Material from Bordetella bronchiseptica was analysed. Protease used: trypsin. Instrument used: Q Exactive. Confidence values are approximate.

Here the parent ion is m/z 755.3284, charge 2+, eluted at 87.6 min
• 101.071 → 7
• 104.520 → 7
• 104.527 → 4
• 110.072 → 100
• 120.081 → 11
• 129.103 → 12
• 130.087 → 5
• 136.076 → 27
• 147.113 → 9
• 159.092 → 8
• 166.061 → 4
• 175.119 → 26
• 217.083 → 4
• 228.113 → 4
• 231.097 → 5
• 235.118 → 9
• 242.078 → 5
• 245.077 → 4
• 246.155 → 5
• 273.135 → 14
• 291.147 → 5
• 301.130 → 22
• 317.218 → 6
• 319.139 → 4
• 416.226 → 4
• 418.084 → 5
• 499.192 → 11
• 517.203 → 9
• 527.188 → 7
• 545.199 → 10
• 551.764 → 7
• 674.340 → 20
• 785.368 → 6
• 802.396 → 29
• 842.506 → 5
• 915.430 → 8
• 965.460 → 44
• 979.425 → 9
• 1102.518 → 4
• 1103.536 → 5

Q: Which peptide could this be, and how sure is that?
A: {"EDYHYQGANWAR": "99%"}

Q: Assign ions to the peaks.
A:
imm Q	101.071
imm H	110.072
imm Y	136.076
imm W	159.092
y1	175.119
a2	217.083
b2	245.077
y2	246.155
YH-CO internal	273.135
YH internal	301.130
a4	517.203
b4-H2O	527.188
b4	545.199
y9 2+	551.764
y6	674.340
y7-NH3	785.368
y7	802.396
y8	965.460
y9	1102.518

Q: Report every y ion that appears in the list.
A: y1, y2, y6, y7, y8 and y9.

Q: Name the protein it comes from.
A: Proline--tRNA ligase (proS, Q7WFN9), residues 368 to 379.

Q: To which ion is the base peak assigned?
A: The ion imm H gives the peak at m/z 110.072; it corresponds to the immonium ion of histidine.

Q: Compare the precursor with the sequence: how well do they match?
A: Compared with the calculated m/z (755.3289), the error amounts to -0.7 ppm.